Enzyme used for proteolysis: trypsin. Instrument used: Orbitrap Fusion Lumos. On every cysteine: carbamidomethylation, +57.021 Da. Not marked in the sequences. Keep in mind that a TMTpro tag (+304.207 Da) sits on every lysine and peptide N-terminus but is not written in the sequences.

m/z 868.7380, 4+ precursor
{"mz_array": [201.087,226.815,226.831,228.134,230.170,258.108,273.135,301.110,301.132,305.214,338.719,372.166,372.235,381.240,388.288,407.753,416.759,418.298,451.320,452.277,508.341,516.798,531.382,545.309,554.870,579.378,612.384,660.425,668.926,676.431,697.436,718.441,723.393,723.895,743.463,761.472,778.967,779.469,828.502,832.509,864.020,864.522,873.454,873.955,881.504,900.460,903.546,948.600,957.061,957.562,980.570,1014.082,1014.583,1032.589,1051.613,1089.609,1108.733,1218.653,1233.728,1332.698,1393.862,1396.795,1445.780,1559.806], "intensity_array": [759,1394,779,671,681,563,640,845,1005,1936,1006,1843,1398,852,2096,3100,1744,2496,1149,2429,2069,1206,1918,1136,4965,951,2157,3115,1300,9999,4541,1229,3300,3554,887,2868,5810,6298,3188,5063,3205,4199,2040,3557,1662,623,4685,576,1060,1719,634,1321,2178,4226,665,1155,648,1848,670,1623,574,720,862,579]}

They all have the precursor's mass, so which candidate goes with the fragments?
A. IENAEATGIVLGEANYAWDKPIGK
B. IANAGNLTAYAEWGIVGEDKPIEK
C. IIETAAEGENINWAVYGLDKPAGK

C (IIETAAEGENINWAVYGLDKPAGK). b and y ions matched: 3 for A, 2 for B and 27 for C.

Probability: 0.99
Ions assigned: {"201.09": "AE internal", "228.13": "NI internal", "258.11": "AEG internal", "273.14": "NW-CO internal", "301.13": "NW internal", "305.21": "intact tag", "338.72": "y4++", "372.17": "NWA internal", "418.30": "b1+", "451.32": "y1+", "508.34": "y2+", "531.38": "b2+", "554.87": "y5++", "579.38": "y3+", "612.38": "y6++", "660.43": "b3+", "668.93": "y7++", "676.43": "y4+", "697.44": "y8++", "718.44": "GLDK internal", "743.46": "b4-H2O+", "761.47": "b4+", "778.97": "y9++", "779.47": "y9++ M+1", "828.50": "y10++", "832.51": "b5+", "864.02": "y11++", "864.52": "y11++ M+1", "903.55": "b6+", "957.06": "y12++", "957.56": "y12++ M+1", "1014.08": "y13++", "1014.58": "b7-H2O+", "1032.59": "b7+", "1089.61": "b8+", "1108.73": "y5+", "1218.65": "b9+", "1332.70": "b10+", "1393.86": "y8+", "1445.78": "b11+"}